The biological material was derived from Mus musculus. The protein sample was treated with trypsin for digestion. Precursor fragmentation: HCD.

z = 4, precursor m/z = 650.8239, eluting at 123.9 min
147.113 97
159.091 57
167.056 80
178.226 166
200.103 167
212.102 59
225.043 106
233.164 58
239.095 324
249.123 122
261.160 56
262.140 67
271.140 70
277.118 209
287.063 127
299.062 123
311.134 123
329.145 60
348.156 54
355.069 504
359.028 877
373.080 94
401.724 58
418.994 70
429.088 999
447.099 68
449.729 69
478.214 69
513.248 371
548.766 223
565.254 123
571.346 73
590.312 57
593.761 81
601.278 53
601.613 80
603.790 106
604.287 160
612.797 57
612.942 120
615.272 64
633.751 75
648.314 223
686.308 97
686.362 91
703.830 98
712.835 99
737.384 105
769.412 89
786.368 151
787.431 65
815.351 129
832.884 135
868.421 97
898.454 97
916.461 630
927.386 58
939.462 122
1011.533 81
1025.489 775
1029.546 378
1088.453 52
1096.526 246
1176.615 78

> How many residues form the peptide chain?
Number of residues: 23.

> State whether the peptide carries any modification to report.
None to report.

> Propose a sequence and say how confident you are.
KTDILDTEIFEAQAPIEAHSEDK
Estimated confidence: 99%
Lower-ranked matches: none in contention

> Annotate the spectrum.
y9 = 1025.489; b8 = 916.461; b9 = 1029.546; y9++ = 513.248; y10 = 1096.526; y10++ = 548.766; y12++ = 648.314; internal FE = 277.118; internal AQ = 200.103; y11-NH3++ = 604.287; y14++ = 786.368; y7 = 815.351; internal EAQ-H2O = 311.134; internal FE-CO = 249.123; y11-H2O++ = 603.790; y13++ = 712.835; y13-H2O++ = 703.830; y6 = 686.308; b8-H2O = 898.454; y1 = 147.113; b7-H2O = 769.412; b9-H2O = 1011.533; b10 = 1176.615; b5 = 571.346; internal AQA = 271.140; b8-H2O++ = 449.729; y4 = 478.214; y2 = 262.140; y5 = 615.272; internal EAQ = 329.145; internal IF-CO = 233.164; y11++ = 612.797; internal IF = 261.160; internal FEA = 348.156